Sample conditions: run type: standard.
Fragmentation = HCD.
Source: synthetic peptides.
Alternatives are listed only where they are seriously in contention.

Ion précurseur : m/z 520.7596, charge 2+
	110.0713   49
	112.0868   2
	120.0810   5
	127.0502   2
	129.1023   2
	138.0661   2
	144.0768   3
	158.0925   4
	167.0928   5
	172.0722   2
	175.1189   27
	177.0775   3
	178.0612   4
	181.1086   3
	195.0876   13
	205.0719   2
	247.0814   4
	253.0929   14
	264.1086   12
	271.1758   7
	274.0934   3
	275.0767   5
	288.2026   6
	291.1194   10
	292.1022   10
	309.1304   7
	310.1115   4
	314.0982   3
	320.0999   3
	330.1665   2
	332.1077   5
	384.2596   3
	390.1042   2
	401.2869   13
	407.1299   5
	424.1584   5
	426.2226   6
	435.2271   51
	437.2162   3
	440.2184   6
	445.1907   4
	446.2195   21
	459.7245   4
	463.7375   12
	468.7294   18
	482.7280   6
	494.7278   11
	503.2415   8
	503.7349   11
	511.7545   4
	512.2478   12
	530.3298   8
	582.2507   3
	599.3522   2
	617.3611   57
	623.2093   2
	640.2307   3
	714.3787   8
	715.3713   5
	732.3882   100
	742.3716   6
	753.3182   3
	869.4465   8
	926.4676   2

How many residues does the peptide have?
It contains 9 residues.

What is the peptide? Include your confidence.
NGHDSELLR
Assignment confidence: 99%
Alternatives: none in contention

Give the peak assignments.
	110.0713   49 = Imm-H
	112.0868   2 = Imm-R-17
	120.0810   5 = n/a
	127.0502   2 = n/a
	129.1023   2 = n/a
	138.0661   2 = n/a
	144.0768   3 = a2
	158.0925   4 = y1-17
	167.0928   5 = internal GH-28
	172.0722   2 = b2
	175.1189   27 = y1
	177.0775   3 = n/a
	178.0612   4 = n/a
	181.1086   3 = n/a
	195.0876   13 = internal GH
	205.0719   2 = n/a
	247.0814   4 = n/a
	253.0929   14 = internal HD
	264.1086   12 = n/a
	271.1758   7 = y2-17
	274.0934   3 = n/a
	275.0767   5 = n/a
	288.2026   6 = y2
	291.1194   10 = b3-18
	292.1022   10 = b3-17
	309.1304   7 = b3
	310.1115   4 = internal GHD
	314.0982   3 = internal DSE-18
	320.0999   3 = n/a
	330.1665   2 = internal SEL
	332.1077   5 = internal DSE
	384.2596   3 = y3-17
	390.1042   2 = n/a
	401.2869   13 = y3
	407.1299   5 = b4-17
	424.1584   5 = b4
	426.2226   6 = y7-18^2
	435.2271   51 = y7^2
	437.2162   3 = n/a
	440.2184   6 = n/a
	445.1907   4 = internal DSEL
	446.2195   21 = n/a
	459.7245   4 = n/a
	463.7375   12 = y8^2
	468.7294   18 = n/a
	482.7280   6 = n/a
	494.7278   11 = n/a
	503.2415   8 = n/a
	503.7349   11 = n/a
	511.7545   4 = precursor-18^2
	512.2478   12 = precursor-17^2
	530.3298   8 = y4
	582.2507   3 = n/a
	599.3522   2 = y5-18
	617.3611   57 = y5
	623.2093   2 = b6-17
	640.2307   3 = b6
	714.3787   8 = y6-18
	715.3713   5 = n/a
	732.3882   100 = y6
	742.3716   6 = n/a
	753.3182   3 = b7
	869.4465   8 = y7
	926.4676   2 = y8

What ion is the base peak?
It is y6 at m/z 732.3882: the last 6 residues (DSELLR), charge 1+.